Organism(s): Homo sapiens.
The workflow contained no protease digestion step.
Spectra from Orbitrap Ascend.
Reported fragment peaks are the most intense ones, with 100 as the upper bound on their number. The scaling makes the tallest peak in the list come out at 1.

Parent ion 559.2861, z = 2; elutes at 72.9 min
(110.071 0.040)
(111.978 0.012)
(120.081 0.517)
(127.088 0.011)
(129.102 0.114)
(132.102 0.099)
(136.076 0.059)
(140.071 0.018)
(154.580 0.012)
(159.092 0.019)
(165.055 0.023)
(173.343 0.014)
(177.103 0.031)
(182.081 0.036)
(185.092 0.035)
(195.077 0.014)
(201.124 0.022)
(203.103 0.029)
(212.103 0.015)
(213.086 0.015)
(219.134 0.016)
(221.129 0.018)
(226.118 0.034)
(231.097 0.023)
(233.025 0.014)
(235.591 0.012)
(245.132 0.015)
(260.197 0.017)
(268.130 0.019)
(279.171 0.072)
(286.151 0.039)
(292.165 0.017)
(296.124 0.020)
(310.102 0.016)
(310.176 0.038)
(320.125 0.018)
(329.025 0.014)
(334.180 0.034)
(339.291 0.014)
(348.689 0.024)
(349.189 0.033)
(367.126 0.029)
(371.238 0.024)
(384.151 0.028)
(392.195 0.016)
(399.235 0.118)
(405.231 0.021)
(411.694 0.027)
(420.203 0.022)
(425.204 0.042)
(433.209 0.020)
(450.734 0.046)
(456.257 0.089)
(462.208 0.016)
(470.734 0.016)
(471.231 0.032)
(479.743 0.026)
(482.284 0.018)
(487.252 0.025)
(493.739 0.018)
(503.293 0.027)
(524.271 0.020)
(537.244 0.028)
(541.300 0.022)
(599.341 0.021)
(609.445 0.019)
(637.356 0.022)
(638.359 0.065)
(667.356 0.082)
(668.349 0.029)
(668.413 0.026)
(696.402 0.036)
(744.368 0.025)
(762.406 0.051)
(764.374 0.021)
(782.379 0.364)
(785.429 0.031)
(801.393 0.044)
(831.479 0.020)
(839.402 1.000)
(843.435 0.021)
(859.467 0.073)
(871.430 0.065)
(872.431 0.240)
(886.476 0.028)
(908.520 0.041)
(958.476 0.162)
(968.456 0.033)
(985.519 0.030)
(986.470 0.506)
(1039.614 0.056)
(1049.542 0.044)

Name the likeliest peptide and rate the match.
1. REIGPNDGFL, 0.99

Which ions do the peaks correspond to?
120.081 is immonium F, 132.102 is y1, 212.103 is internal-PN, 279.171 is y2, 286.151 is b2, 320.125 is internal-DGF, 334.180 is b6^2+, 371.238 is a3, 384.151 is internal-GPND, 399.235 is b3, 411.694 is b8-NH3^2+, 420.203 is b8^2+, 433.209 is y4-H2O, 456.257 is b4, 493.739 is b9^2+, 667.356 is b6, 764.374 is b7-H2O, 782.379 is b7, 839.402 is b8, 958.476 is a9, 968.456 is b9-H2O, 986.470 is b9